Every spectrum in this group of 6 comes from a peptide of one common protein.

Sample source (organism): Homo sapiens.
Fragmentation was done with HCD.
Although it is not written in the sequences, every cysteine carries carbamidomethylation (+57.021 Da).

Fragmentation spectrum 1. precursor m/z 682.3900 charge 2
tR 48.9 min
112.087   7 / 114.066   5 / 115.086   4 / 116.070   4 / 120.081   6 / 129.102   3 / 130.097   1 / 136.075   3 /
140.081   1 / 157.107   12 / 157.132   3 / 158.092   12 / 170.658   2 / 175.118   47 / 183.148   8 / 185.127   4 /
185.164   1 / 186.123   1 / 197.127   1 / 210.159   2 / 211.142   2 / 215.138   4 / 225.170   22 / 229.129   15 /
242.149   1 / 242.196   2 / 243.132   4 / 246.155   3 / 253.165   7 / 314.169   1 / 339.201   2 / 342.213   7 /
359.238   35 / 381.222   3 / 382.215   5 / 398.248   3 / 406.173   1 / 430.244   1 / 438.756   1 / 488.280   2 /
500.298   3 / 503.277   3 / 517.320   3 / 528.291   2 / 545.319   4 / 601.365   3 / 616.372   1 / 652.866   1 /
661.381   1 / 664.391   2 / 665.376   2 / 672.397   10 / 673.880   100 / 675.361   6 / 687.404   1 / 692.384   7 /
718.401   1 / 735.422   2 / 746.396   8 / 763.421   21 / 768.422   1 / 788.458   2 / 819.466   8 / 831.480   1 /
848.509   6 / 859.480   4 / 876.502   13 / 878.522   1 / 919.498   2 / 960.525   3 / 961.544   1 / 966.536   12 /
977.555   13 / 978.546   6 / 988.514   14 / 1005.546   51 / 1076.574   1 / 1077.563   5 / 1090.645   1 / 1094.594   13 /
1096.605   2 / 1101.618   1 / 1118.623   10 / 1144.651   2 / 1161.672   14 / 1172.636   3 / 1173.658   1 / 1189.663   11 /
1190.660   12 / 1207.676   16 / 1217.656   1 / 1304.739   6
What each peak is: 175.12 is y1, 246.16 is y2, 359.24 is y3, 488.28 is y4, 601.37 is y5, 672.40 is y6, 819.47 is y7, 966.54 is y8, 1094.59 is y9, 1207.68 is y10, 398.25 is b3, 545.32 is b4, 692.38 is b5, 763.42 is b6, 382.22 is b6++, 876.50 is b7, 438.76 is b7++, 1005.55 is b8, 503.28 is b8++, 1118.62 is b9, 1189.66 is b10, 157.11 is y1-H2O, 158.09 is y1-NH3, 229.13 is y2-NH3, 342.21 is y3-NH3, 1076.57 is y9-H2O, 1077.56 is y9-NH3, 1190.66 is y10-NH3, 253.17 is b2-NH3, 381.22 is b3-NH3, 528.29 is b4-NH3, 675.36 is b5-NH3, 746.40 is b6-NH3, 859.48 is b7-NH3, 430.24 is b7-NH3++, 988.51 is b8-NH3, 1172.64 is b10-NH3, 242.20 is a2, 517.32 is a4, 664.39 is a5, 735.42 is a6, 848.51 is a7, 977.56 is a8, 1161.67 is a10, 673.88 is precursor-NH3++, 157.13 is internal AI-CO, 185.13 is internal AI, 215.14 is internal IE-CO, 242.15 is internal IQ, 243.13 is internal IE, 314.17 is internal AIE, 112.09 is imm(R-NH3), 120.08 is imm(F)
Best candidate: RIQFFAIEIAR, high

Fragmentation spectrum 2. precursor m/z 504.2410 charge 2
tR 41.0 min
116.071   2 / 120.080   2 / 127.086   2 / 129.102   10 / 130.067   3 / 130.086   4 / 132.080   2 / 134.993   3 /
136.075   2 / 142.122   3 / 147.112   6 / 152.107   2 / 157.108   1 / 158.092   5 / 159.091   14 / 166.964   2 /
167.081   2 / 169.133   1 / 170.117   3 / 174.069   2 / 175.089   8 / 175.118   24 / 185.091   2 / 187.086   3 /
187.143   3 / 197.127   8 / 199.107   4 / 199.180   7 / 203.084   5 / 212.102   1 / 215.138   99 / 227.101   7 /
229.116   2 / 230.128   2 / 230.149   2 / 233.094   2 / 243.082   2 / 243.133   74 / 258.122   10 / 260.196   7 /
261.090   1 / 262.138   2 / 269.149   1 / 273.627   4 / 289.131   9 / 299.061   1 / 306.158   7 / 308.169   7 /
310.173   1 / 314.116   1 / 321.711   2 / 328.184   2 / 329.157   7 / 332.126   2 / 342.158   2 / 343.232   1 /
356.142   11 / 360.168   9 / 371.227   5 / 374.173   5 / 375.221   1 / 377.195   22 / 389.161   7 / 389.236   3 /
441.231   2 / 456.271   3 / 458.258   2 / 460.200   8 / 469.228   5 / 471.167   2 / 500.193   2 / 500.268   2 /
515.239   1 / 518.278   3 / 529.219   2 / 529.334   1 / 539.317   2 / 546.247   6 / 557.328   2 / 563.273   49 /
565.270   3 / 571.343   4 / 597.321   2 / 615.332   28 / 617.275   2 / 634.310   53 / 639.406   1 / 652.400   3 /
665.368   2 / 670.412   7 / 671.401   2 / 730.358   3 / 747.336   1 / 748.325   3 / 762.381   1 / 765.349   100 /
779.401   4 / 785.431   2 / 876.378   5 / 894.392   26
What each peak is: 175.12 is y1, 306.16 is y2, 377.20 is y3, 563.27 is y4, 634.31 is y5, 765.35 is y6, 894.39 is y7, 243.13 is b2, 374.17 is b3, 157.11 is y1-H2O, 158.09 is y1-NH3, 289.13 is y2-NH3, 360.17 is y3-NH3, 546.25 is y4-NH3, 273.63 is y4-NH3++, 748.33 is y6-NH3, 876.38 is y7-H2O, 215.14 is a2, 175.09 is internal MA-CO, 203.08 is internal MA, 230.13 is internal AW-CO, 233.09 is internal EM-CO, 258.12 is internal AW, 261.09 is internal EM, 314.12 is internal EMA-H2O, 329.16 is internal AWA, 332.13 is internal EMA, 389.16 is internal MAW, 460.20 is internal MAWA, 159.09 is imm(W)
Best candidate: IEMAWAMR, high

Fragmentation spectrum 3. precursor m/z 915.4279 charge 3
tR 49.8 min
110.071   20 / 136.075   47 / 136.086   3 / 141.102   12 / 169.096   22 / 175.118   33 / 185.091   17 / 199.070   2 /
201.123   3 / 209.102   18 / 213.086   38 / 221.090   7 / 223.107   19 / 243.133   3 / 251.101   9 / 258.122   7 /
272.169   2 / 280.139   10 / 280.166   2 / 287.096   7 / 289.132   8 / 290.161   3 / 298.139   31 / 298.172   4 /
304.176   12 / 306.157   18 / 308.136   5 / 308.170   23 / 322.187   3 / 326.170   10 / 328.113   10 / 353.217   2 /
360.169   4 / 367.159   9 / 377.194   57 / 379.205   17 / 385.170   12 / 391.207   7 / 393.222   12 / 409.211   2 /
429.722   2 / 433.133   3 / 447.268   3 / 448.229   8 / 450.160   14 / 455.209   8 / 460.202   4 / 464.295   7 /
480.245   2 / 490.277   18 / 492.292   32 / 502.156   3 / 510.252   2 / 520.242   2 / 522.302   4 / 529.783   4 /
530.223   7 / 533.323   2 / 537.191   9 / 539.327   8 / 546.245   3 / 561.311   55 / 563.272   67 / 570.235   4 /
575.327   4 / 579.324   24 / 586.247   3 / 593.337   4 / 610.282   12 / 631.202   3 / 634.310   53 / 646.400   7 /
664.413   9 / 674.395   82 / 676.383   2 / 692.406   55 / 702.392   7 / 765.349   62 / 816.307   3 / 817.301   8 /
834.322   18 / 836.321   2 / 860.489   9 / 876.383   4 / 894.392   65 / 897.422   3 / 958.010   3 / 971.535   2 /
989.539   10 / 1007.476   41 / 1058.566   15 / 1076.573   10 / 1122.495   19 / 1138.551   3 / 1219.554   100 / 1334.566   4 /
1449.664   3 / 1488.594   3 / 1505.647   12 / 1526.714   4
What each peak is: 175.12 is y1, 306.16 is y2, 377.19 is y3, 563.27 is y4, 634.31 is y5, 765.35 is y6, 894.39 is y7, 1007.48 is y8, 1122.50 is y9, 1219.55 is y10, 610.28 is y10++, 1334.57 is y11, 1505.65 is y13, 308.17 is b3, 379.21 is b4, 492.29 is b5, 579.32 is b6, 290.16 is b6++, 692.41 is b7, 860.49 is b9, 989.54 is b10, 1076.57 is b11, 289.13 is y2-NH3, 360.17 is y3-NH3, 546.25 is y4-NH3, 876.38 is y7-H2O, 561.31 is b6-H2O, 674.40 is b7-H2O, 971.54 is b10-H2O, 1058.57 is b11-H2O, 529.78 is b11-H2O++, 464.30 is a5, 664.41 is a7, 141.10 is internal PA-CO, 169.10 is internal PA, 185.09 is internal DP-CO, 201.12 is internal LS, 209.10 is internal AH, 213.09 is internal DP, 221.09 is internal YG, 223.11 is internal SY-CO, 243.13 is internal IE, 251.10 is internal SY, 258.12 is internal AW, 280.14 is internal AHA, 280.17 is internal SLP-H2O, 287.10 is internal GND, 298.14 is internal PAE, 298.17 is internal SLP, 322.19 is internal HAL, 326.17 is internal PDI, 328.11 is internal DPD, 385.17 is internal PAES, 393.22 is internal AHAL, 450.16 is internal YGND, 455.21 is internal PDIE, 460.20 is internal MAWA, 586.25 is internal PDIEM, 110.07 is imm(H), 136.08 is imm(Y)
Best candidate: VAHALSLPAESYGNDPDIEMAWAMR, high

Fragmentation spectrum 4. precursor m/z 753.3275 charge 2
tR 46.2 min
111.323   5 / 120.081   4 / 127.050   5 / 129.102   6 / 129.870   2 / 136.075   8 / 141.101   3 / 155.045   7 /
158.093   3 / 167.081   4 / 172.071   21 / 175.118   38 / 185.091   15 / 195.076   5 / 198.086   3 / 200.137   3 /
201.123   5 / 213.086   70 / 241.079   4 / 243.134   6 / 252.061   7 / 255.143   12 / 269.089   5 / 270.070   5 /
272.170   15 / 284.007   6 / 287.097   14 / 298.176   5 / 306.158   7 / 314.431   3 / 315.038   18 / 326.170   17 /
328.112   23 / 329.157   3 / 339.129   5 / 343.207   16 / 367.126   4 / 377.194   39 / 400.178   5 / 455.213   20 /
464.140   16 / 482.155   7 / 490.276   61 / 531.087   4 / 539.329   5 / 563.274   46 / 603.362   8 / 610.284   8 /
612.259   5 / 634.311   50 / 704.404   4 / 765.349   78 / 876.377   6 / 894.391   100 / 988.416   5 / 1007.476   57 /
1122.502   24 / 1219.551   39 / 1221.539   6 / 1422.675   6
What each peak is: 175.12 is y1, 306.16 is y2, 377.19 is y3, 563.27 is y4, 634.31 is y5, 765.35 is y6, 894.39 is y7, 1007.48 is y8, 1122.50 is y9, 1219.55 is y10, 610.28 is y10++, 172.07 is b2, 287.10 is b3, 612.26 is b6, 158.09 is y1-NH3, 876.38 is y7-H2O, 155.05 is b2-NH3, 269.09 is b3-H2O, 270.07 is b3-NH3, 367.13 is b4-NH3, 185.09 is internal DP-CO, 213.09 is internal DP, 243.13 is internal IE, 326.17 is internal PDI, 328.11 is internal DPD, 329.16 is internal AWA, 455.21 is internal PDIE
Best candidate: GNDPDIEMAWAMR, high

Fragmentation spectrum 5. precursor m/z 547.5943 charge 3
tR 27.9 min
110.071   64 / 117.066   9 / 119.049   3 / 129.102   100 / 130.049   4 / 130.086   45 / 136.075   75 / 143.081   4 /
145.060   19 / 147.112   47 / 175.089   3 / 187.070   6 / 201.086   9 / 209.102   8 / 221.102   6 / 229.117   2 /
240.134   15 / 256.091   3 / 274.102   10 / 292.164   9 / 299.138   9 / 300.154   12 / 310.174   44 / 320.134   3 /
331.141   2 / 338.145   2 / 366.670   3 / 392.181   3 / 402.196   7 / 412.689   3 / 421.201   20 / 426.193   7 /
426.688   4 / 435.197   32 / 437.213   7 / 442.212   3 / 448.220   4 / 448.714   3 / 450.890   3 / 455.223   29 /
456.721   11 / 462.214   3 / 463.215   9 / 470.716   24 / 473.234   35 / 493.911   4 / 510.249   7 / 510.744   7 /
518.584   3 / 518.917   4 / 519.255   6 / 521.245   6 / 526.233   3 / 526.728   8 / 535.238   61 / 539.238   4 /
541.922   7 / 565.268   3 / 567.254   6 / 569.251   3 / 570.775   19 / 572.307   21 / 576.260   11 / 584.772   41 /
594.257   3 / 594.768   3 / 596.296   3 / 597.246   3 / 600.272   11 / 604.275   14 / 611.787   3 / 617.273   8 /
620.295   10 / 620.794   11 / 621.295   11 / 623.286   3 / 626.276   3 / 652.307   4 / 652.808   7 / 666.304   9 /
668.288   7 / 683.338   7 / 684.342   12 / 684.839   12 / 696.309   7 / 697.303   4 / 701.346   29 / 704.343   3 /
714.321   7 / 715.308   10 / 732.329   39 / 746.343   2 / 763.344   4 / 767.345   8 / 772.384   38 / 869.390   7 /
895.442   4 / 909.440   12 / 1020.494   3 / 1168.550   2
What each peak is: 147.11 is y1, 310.17 is y2, 572.31 is y4, 701.35 is y5, 772.38 is y6, 909.44 is y7, 455.22 is y7++, 519.26 is y8++, 620.30 is y10++, 402.20 is b3, 473.23 is b4, 604.28 is b5, 732.33 is b6, 366.67 is b6++, 869.39 is b7, 435.20 is b7++, 470.72 is b8++, 535.24 is b9++, 1168.55 is b10, 584.77 is b10++, 666.30 is b11++, 129.10 is y1-H2O, 130.09 is y1-NH3, 292.16 is y2-H2O, 683.34 is y5-H2O, 1020.49 is y8-NH3, 510.25 is y8-H2O++, 510.74 is y8-NH3++, 611.79 is y10-NH3++, 714.32 is b6-H2O, 715.31 is b6-NH3, 426.19 is b7-H2O++, 426.69 is b7-NH3++, 526.23 is b9-H2O++, 526.73 is b9-NH3++, 576.26 is b10-NH3++, 541.92 is precursor-NH3+++, 201.09 is internal AE, 209.10 is internal HA, 229.12 is internal EV, 300.15 is internal AEV, 320.13 is internal HAE-H2O, 338.15 is internal HAE, 392.18 is internal EVY, 437.21 is internal HAEV, 110.07 is imm(H), 136.08 is imm(Y), 620.79 is y10++ iso1, 621.30 is y10++ iso2
Best candidate: (+43.01)-AMRAMQHAEVYYK, high

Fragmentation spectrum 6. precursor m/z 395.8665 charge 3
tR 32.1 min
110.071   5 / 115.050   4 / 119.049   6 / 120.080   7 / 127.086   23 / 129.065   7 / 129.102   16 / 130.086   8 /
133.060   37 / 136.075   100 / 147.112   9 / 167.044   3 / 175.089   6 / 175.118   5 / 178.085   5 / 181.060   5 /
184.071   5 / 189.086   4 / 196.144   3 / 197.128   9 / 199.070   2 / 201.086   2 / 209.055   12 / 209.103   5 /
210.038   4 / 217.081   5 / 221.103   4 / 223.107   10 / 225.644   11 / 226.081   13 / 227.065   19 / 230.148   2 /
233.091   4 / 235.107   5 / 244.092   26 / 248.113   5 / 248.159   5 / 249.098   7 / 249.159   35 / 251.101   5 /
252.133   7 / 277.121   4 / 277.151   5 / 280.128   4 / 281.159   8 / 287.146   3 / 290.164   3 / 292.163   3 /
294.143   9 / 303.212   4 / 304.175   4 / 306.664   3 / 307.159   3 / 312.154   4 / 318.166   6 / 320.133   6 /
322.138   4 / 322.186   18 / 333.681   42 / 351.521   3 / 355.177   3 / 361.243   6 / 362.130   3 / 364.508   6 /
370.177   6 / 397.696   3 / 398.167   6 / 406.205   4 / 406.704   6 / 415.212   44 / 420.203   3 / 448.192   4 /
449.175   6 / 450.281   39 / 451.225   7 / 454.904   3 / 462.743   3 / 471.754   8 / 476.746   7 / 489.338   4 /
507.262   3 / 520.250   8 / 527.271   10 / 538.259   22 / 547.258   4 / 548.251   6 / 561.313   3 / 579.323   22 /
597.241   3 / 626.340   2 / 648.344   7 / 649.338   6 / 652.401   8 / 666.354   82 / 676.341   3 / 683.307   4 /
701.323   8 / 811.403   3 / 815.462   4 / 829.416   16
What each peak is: 147.11 is y1, 303.21 is y2, 450.28 is y3, 225.64 is y3++, 579.32 is y4, 290.16 is y4++, 666.35 is y5, 333.68 is y5++, 829.42 is y6, 415.21 is y6++, 471.75 is y7++, 244.09 is b2, 129.10 is y1-H2O, 130.09 is y1-NH3, 561.31 is y4-H2O, 281.16 is y4-H2O++, 648.34 is y5-H2O, 811.40 is y6-H2O, 406.21 is y6-H2O++, 462.74 is y7-H2O++, 527.27 is y8-NH3++, 226.08 is b2-H2O, 227.07 is b2-NH3, 189.09 is internal SE-CO, 199.07 is internal SE-H2O, 217.08 is internal SE, 223.11 is internal YS-CO, 233.09 is internal YS-H2O, 249.16 is internal IY-CO, 251.10 is internal YS, 277.15 is internal IY, 304.18 is internal FR, 520.25 is internal SEFR, 120.08 is imm(F), 136.08 is imm(Y)
Best candidate: DQIYSEFRK, high

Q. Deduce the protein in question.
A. Protein PBDC1 (PBDC1, Q9BVG4).

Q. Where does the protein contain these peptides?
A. VAHALSLPAESYGNDPDIEMAWAMR (18-42), GNDPDIEMAWAMR (30-42), IEMAWAMR (35-42), AMRAMQHAEVYYK (40-52), DQIYSEFRK (69-77), RIQFFAIEIAR (139-149).

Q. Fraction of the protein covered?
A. Residues covered: 55; residues in the protein: 233; coverage: 24%.